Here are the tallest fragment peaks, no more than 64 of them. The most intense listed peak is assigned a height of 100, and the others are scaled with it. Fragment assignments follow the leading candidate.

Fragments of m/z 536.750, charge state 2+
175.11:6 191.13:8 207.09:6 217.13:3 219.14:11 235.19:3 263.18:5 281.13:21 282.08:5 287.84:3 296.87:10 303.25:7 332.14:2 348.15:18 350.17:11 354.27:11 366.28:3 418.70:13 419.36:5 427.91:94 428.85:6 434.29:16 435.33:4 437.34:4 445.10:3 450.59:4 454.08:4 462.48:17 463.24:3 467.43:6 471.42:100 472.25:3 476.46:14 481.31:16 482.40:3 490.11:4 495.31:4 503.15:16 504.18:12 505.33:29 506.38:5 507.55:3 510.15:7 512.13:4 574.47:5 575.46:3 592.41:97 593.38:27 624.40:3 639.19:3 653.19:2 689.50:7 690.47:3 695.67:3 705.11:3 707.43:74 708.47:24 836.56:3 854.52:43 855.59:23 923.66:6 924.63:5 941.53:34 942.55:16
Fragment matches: 175.11 y1 +R; 303.25 y2 +K; 434.29 y3 +M; 505.33 y4 +A; 592.41 y5 +S; 296.87 y5 2+; 707.43 y6 +D; 354.27 y6 2+; 854.52 y7 +F; 427.91 y7 2+; 941.53 y8 +S; 471.42 y8 2+; 219.14 b2 +MS; 366.28 b3 +F; 481.31 b4 +D; 574.47 y5-H2O; 689.50 y6-H2O; 836.56 y7-H2O; 462.48 y8-H2O 2+; 348.15 b3-H2O; 191.13 a2; 435.33 y3 M+1; 482.40 b4 M+1; 506.38 y4 M+1; 593.38 y5 M+1; 708.47 y6 M+1; 855.59 y7 M+1; 942.55 y8 M+1
Rank 1: MSFDSAMKR
How sure: confident, 99%
Not ruled out: n/a
Share of listed intensity explained: 77%; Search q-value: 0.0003; From protein: Aspartate carbamoyltransferase (pyrB, A0A558G866); Observed mass: 1071.485 Da; Residues whose order the peaks leave open: none

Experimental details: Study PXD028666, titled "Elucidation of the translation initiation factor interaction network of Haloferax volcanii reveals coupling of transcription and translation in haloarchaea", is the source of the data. Organism: Haloferax volcanii. Nickel-chelating Sepharose affinity eluates dialyzed, trypsin digested, C18 desalted; nanoLC on 50 cm C18 column, Orbitrap Velos Pro, data-dependent CID or HCD MS/MS; Proteome Discoverer SEQUEST search. Sample details: material: cytoplasmic extract, nickel affinity eluate; extract: His6-tag co-affinity isolation, tryptic digest. Protein digestion was performed with trypsin. These are CID spectra acquired on LTQ Orbitrap Velos. Low-resolution MS/MS; allow 0.5 m/z on fragment masses.